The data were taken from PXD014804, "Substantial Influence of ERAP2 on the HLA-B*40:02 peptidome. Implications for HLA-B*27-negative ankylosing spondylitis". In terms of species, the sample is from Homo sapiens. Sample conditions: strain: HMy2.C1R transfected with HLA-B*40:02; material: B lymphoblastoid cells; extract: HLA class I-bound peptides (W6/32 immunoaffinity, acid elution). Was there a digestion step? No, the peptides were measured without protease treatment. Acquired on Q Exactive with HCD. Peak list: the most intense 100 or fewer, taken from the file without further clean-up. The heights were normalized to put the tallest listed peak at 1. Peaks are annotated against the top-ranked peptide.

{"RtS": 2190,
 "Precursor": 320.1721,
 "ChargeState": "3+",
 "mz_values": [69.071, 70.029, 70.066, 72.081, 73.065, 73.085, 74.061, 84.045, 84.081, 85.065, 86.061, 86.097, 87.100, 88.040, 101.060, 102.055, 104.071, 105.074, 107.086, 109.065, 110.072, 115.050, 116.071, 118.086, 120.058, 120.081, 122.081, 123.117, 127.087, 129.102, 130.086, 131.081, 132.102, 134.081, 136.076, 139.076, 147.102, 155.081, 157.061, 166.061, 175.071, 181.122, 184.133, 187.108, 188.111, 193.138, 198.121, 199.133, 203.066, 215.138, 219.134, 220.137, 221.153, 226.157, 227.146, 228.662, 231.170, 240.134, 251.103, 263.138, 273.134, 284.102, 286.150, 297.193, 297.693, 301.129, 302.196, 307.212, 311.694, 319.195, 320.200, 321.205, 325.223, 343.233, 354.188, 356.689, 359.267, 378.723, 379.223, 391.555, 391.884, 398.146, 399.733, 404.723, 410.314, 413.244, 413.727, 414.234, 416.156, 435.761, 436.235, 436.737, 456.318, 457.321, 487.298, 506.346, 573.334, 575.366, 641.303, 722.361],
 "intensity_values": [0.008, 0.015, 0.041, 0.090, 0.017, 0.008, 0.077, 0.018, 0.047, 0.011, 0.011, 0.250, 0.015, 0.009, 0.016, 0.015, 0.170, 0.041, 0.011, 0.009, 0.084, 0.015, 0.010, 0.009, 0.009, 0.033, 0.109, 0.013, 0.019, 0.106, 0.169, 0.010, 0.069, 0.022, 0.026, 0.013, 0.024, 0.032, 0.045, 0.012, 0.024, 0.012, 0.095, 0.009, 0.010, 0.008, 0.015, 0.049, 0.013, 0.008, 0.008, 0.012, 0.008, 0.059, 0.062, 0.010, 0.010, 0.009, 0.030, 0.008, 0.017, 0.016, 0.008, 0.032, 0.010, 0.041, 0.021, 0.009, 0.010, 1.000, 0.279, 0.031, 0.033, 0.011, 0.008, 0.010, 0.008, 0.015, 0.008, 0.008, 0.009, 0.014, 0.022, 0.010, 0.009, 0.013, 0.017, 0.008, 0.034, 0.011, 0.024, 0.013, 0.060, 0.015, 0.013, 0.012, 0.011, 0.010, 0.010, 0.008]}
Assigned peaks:
* 132.10 = y1 +L
* 231.17 = y2 +V
* 359.27 = y3 +K
* 456.32 = y4 +P
* 228.66 = y4++
* 297.19 = y5++ +H
* 378.72 = y6++ +Y
* 436.24 = y7++ +D
* 203.07 = b2 +SD
* 175.07 = a2
* 325.22 = internal PKV
* 416.16 = internal DYH
* 70.07 = imm. P
* 72.08 = imm. V
* 84.08 = imm. K-NH3
* 86.10 = imm. L/I
* 88.04 = imm. D
* 110.07 = imm. H
* 136.08 = imm. Y
* 73.09 = imm. V isotope
* 87.10 = imm. L/I isotope
* 297.69 = y5++ isotope
* 379.22 = y6++ isotope
* 436.74 = y7++ isotope
* 457.32 = y4 isotope
Possible sequences:
1. SDYHPKVL (secure)
Formula: C44H67N11O13
Error: +2.6 ppm
Matched intensity: 23%
Protein: TBC1 domain family member 31 (TBC1D31, Q96DN5)
Position in protein: 36-43
Neutral mass: 957.494 Da